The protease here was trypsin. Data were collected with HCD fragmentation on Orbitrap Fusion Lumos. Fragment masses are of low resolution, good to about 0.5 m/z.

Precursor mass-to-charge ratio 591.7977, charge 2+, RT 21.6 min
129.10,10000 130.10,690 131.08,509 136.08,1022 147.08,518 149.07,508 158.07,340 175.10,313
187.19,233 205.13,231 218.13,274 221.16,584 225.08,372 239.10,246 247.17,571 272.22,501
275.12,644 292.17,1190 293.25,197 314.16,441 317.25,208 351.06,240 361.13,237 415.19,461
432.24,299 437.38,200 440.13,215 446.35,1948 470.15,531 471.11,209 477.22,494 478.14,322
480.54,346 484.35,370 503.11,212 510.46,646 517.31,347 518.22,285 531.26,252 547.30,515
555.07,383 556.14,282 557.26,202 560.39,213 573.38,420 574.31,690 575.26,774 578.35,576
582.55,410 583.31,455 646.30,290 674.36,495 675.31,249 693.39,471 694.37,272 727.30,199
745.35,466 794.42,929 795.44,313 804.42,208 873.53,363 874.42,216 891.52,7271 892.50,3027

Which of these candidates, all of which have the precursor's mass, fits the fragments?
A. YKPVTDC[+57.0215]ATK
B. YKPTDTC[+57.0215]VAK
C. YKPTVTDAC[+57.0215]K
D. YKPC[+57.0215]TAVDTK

YKPTDTC[+57.0215]VAK (B). Matched b and y fragment ions: 7 for A, 11 for B, 7 for C and 8 for D.

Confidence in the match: 99%
Assignments: 129.10 (y(1)-H2O), 147.08 (y(1)), 218.13 (y(2)), 275.12 (b(2)-NH3), 292.17 (b(2)), 317.25 (y(3)), 446.35 (y(8)++), 477.22 (y(4)), 560.39 (y(5)-H2O), 578.35 (y(5)), 693.39 (y(6)), 694.37 (y(6) isotope), 794.42 (y(7)), 795.44 (y(7) isotope), 873.53 (y(8)-H2O), 891.52 (y(8)), 892.50 (y(8) isotope)